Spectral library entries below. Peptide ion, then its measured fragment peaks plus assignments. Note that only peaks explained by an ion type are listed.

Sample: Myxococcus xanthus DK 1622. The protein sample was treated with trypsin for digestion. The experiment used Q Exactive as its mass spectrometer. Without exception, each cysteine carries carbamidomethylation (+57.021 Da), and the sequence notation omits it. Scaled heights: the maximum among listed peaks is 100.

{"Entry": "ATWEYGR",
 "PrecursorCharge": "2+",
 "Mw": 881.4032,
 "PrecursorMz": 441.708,
 "productMz": [74.061, 84.045, 112.087, 136.076, 145.097, 155.081, 158.093, 159.092, 173.092, 175.119, 215.114, 232.140, 260.139, 270.124, 288.134, 316.130, 347.154, 378.177, 395.204, 506.236, 524.247, 710.325],
 "abundance": [31, 12, 7, 68, 64, 10, 10, 100, 32, 35, 8, 22, 18, 7, 13, 10, 40, 8, 65, 14, 89, 63],
 "assignment": ["Imm-T", "Imm-E-H2O", "Imm-R-NH3", "Imm-Y", "a2", "b2-H2O", "y1-NH3", "Imm-W", "b2", "y1", "y2-NH3", "y2", "internal TW-CO", "internal TW-H2O", "internal TW", "internal WE", "y5-NH3^2+", "y3-NH3", "y3", "y4-H2O", "y4", "y5"]}
Estimated confidence: high, 99%

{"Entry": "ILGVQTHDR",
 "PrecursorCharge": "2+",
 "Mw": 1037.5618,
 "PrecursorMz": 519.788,
 "productMz": [72.082, 74.061, 84.045, 86.097, 101.071, 110.072, 112.087, 129.102, 157.097, 158.092, 175.119, 199.180, 227.175, 253.093, 284.196, 290.146, 320.146, 378.194, 406.705, 427.204, 463.247, 528.251, 638.297, 639.287, 656.307, 812.399, 925.484],
 "abundance": [19, 7, 6, 100, 6, 34, 3, 29, 5, 4, 23, 36, 12, 3, 9, 4, 3, 3, 5, 3, 6, 9, 4, 4, 13, 40, 6],
 "assignment": ["Imm-V", "Imm-T", "Imm-Q-NH3", "Imm-L/I", "Imm-Q", "Imm-H", "Imm-R-NH3", "internal GV-CO", "internal GV", "y1-NH3", "y1", "a2", "b2", "internal HD", "b3", "y2", "y5-NH3^2+", "y6^2+", "y7^2+", "y3", "y8^2+", "y4", "y5-H2O", "y5-NH3", "y5", "y7", "y8"]}
Estimated confidence: high, 99%

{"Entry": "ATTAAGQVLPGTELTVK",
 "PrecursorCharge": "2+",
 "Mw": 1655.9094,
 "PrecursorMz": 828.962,
 "productMz": [129.102, 130.087, 143.082, 145.098, 147.113, 155.082, 173.092, 201.123, 226.120, 244.130, 256.129, 257.125, 274.140, 327.167, 345.177, 347.229, 385.174, 398.204, 416.214, 455.226, 460.314, 498.256, 583.288, 601.298, 682.348, 700.363, 844.477, 957.563, 1056.632, 1167.667, 1184.691, 1241.708, 1312.752],
 "abundance": [12, 7, 7, 7, 12, 8, 13, 8, 8, 10, 36, 9, 12, 33, 20, 14, 7, 11, 8, 5, 6, 11, 6, 7, 8, 11, 100, 40, 26, 5, 6, 34, 13],
 "assignment": ["y1-H2O", "y1-NH3", "internal AA", "a2", "y1", "b2-H2O", "b2", "internal TV", "internal TAA-H2O", "internal TAA", "b3-H2O", "internal AGQ", "b3", "b4-H2O", "b4", "y3", "internal PGTE", "b5-H2O", "b5", "b6-H2O", "y4", "internal PGTEL", "b7-H2O", "b7", "b8-H2O", "b8", "y8", "y9", "y10", "y11-NH3", "y11", "y12", "y13"]}
Estimated confidence: high, 99%

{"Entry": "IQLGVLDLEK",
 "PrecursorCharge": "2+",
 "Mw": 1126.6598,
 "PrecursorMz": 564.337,
 "productMz": [84.045, 84.081, 86.097, 101.071, 102.056, 129.102, 130.086, 147.113, 185.165, 201.124, 213.160, 214.155, 215.139, 225.123, 229.118, 242.150, 243.133, 270.181, 340.150, 358.160, 385.209, 389.238, 498.792, 504.264, 617.351, 773.440, 886.523, 997.551],
 "abundance": [5, 8, 100, 2, 4, 11, 3, 5, 13, 4, 10, 3, 9, 7, 2, 20, 5, 2, 2, 5, 2, 3, 3, 4, 5, 10, 14, 2],
 "assignment": ["Imm-E-H2O", "Imm-K-NH3", "Imm-L/I", "Imm-Q", "Imm-E", "y1-H2O", "y1-NH3", "y1", "internal VL-CO", "internal LD-CO", "internal VL", "a2", "internal LE-CO", "b2-NH3", "internal LD", "b2", "internal LE", "internal LGV", "internal DLE-H2O", "internal DLE", "internal GVLD", "y3", "y9-H2O^2+", "y4", "y5", "y7", "y8", "y9-NH3"]}
Estimated confidence: high, 99%